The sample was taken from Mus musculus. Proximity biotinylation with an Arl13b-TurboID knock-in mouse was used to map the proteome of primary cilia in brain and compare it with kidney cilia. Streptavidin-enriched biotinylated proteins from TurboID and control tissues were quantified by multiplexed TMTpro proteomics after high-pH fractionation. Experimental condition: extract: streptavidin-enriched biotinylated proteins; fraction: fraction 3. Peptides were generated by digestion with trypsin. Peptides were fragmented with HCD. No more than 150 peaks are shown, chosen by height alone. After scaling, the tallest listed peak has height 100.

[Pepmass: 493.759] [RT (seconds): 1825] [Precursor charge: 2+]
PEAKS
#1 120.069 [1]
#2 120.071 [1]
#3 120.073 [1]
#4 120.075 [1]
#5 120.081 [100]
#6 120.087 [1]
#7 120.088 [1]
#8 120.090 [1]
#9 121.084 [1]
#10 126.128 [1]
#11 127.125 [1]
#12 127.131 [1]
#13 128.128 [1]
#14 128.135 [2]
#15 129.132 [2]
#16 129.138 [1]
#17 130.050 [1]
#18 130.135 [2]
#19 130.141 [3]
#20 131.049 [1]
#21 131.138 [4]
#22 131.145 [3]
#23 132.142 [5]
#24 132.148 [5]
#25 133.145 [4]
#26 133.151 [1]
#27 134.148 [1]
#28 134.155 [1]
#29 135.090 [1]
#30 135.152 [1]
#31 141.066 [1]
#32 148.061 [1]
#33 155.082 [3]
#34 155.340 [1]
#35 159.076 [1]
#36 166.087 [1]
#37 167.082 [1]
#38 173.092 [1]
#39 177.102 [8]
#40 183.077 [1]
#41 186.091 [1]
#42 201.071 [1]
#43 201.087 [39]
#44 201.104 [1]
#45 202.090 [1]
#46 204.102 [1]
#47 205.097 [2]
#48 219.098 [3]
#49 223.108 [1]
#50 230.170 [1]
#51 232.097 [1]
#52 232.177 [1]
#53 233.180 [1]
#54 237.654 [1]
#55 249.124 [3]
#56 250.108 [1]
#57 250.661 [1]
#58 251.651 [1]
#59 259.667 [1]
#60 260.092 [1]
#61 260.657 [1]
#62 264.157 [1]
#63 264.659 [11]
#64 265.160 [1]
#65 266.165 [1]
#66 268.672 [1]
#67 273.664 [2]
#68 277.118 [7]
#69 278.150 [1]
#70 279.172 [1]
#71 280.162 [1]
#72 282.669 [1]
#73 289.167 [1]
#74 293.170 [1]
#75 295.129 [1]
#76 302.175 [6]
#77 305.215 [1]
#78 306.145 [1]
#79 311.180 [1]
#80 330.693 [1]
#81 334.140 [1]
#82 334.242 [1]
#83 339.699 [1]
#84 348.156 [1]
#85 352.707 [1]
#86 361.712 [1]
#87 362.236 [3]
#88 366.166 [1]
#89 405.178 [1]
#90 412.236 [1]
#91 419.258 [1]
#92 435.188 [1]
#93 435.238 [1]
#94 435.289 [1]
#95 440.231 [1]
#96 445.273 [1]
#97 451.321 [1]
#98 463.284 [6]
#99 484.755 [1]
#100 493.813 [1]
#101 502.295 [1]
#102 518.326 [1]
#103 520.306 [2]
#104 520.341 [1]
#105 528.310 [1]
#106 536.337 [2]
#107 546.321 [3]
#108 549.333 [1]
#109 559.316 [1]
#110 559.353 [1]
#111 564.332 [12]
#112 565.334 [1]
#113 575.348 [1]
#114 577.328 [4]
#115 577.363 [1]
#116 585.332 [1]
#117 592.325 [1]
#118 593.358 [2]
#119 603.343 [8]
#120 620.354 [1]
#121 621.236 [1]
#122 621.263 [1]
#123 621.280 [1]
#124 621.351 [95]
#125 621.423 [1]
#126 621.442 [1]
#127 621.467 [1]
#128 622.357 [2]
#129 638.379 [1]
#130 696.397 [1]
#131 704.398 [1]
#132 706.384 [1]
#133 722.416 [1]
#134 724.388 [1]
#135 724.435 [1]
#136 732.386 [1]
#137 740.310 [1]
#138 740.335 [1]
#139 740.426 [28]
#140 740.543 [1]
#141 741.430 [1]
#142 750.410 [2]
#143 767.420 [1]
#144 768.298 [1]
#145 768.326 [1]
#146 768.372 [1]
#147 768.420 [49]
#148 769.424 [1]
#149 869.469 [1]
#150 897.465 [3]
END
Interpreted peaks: 219.098 y2 +EA | 366.166 y3 +F | 362.236 b1 +[+304.2071]-G | 463.284 b2 +T | 564.332 b3 +T | 621.351 b4 +G | 768.420 b5 +F | 897.465 b6 +E | 201.087 y2-H2O | 348.156 y3-H2O | 405.178 y4-H2O | 445.273 b2-H2O | 546.321 b3-H2O | 603.343 b4-H2O | 750.410 b5-H2O | 334.242 a1 | 435.289 a2 | 536.337 a3 | 593.358 a4 | 740.426 a5 | 869.469 a6 | 484.755 prec-H2O++ | 141.066 int. TG-H2O | 159.076 int. TG | 177.102 int. GF-CO | 205.097 int. GF | 249.124 int. FE-CO | 277.118 int. FE | 306.145 int. TGF | 334.140 int. GFE | 435.188 int. TGFE | 120.081 F immonium | 305.215 cleaved tag | 126.128 reporter ion | 127.125 reporter ion | 127.131 reporter ion | 128.128 reporter ion | 128.135 reporter ion | 129.132 reporter ion | 129.138 reporter ion | 130.135 reporter ion | 130.141 reporter ion | 131.138 reporter ion | 131.145 reporter ion | 132.142 reporter ion | 132.148 reporter ion | 133.145 reporter ion | 133.151 reporter ion | 134.148 reporter ion | 134.155 reporter ion | 135.152 reporter ion | 202.090 y2-H2O iso1 | 565.334 b3 iso1 | 741.430 a5 iso1 | 769.424 b5 iso1
Proposed sequence: [+304.2071]-GTTGFEA
Estimated probability: 99%
Chemical formula: C37[13C]7H68N8[15N]2O15 | Calculated monoisotopic mass: 985.5041 Da | Matched intensity: 87% | Bond coverage: 6 of 6 | Protein: Glutamate decarboxylase 2 (Gad2, P48320) | Organism: Mus musculus | Neutral mass: 985.503 Da | Peptide ends: one end was not made by the enzyme | Order taken from the database: none